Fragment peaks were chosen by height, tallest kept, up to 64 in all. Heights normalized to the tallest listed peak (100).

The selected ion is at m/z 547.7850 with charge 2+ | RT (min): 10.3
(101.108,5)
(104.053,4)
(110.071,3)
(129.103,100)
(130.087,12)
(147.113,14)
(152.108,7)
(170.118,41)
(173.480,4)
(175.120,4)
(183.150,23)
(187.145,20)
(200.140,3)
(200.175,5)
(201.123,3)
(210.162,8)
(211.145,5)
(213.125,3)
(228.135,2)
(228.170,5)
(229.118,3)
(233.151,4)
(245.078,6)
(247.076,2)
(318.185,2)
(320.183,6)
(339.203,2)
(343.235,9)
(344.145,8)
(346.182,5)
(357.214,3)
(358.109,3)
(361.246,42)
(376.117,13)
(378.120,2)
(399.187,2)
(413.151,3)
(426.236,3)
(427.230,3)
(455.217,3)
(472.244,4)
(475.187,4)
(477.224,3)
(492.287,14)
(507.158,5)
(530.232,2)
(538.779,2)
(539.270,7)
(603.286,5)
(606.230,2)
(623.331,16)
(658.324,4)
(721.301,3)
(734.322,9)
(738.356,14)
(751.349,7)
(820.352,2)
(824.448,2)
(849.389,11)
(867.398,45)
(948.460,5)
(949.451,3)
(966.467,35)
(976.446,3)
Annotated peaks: {"147.113": "y1", "361.246": "y2", "492.287": "y3", "623.331": "y4", "738.356": "y5", "867.398": "y6", "966.467": "y7", "228.170": "b2", "357.214": "b3", "472.244": "b4", "603.286": "b5", "734.322": "b6", "948.460": "b7", "129.103": "y1-18", "130.087": "y1-17", "343.235": "y2-18", "849.389": "y6-18", "210.162": "b2-18", "211.145": "b2-17", "339.203": "b3-18", "455.217": "b4-17", "101.108": "a1", "200.175": "a2", "538.779": "prec-18^2", "539.270": "prec-17^2", "201.123": "internal VE-28", "229.118": "internal VE", "245.078": "internal ED", "247.076": "internal DM", "318.185": "internal MK[hydroxyisobutyryl]-28", "344.145": "internal VED", "346.182": "internal MK[hydroxyisobutyryl]", "358.109": "internal EDM-18", "376.117": "internal EDM", "378.120": "internal DMM", "475.187": "internal VEDM", "477.224": "internal MMK[hydroxyisobutyryl]", "507.158": "internal EDMM", "104.053": "imm M"}
Top candidate: KVEDMMK[hydroxyisobutyryl]K, probable
PTMs: hydroxyisobutyrylation on K7
Explained intensity: 73%
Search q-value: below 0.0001
Protein: Elongation factor 2 (Eef2, P58252)
Species: Mus musculus
Neutral mass: 1093.555 Da
Order not fixed by the main ion series: none

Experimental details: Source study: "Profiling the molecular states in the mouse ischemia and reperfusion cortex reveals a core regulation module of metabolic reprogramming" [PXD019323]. The sample was prepared from Mus musculus. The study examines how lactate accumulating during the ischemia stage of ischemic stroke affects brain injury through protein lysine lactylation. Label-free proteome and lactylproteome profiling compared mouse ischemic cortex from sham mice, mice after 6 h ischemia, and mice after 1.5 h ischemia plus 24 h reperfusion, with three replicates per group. Protease for the digest: trypsin. The spectra come from Q Exactive Plus, and fragmentation was by HCD.